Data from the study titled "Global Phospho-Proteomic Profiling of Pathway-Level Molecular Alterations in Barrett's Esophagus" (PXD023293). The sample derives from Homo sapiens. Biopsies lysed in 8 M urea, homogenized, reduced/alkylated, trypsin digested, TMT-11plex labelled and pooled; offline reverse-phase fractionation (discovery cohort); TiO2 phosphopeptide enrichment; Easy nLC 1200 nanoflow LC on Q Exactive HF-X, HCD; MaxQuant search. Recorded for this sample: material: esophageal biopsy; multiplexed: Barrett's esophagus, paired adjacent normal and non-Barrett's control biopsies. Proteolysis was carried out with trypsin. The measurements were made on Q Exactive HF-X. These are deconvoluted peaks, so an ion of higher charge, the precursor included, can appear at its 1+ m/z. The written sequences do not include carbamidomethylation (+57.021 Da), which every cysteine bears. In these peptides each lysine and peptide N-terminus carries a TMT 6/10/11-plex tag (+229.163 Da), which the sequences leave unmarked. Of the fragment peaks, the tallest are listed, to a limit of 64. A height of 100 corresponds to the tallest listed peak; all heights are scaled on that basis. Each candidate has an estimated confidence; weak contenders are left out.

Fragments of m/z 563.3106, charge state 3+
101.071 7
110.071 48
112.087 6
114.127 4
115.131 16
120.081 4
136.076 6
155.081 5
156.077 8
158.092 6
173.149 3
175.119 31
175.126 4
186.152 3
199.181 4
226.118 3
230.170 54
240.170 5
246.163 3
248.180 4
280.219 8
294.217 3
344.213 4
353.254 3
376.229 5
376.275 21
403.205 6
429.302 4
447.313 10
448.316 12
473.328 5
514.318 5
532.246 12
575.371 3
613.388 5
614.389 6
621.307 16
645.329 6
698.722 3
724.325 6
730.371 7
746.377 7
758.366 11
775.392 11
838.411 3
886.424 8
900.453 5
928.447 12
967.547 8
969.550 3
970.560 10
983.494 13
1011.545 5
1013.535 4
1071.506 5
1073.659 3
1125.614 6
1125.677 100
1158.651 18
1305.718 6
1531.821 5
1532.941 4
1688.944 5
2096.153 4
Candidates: {"FEDHQVQQAK": "fairly confident, 85%"}
Formula: C69[13C]8H120N18[15N]2O22
Theoretical neutral mass: 1686.9095 Da
Matched intensity: 30%
Bond coverage: 6 of 9
Organism: Homo sapiens
Fragment annotation: immonium Q 101.071; immonium H 110.071; immonium F 120.081; cleaved tag 230.170; y(1) 376.275; y(2)-H2O 429.302; y(2) 447.313; y(3) 575.371; b(3) 621.307; a(4) 730.371; b(4) 758.366; b(5) 886.424